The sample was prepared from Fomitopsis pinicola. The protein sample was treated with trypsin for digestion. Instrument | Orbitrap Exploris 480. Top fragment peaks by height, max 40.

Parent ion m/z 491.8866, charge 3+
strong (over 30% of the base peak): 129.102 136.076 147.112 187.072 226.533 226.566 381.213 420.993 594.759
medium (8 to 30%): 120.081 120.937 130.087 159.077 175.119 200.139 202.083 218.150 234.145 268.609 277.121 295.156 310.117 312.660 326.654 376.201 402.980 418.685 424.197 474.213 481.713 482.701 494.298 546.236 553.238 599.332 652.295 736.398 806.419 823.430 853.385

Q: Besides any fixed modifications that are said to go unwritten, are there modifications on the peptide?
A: No.

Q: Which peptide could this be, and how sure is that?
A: DAVPEDEEERER - 99%

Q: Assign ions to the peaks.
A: 159.077 a2, 175.119 y1, 187.072 b2, 295.156 y4(2+), 424.197 y6(2+), 481.713 y7(2+), 546.236 y8(2+), 594.759 y9(2+)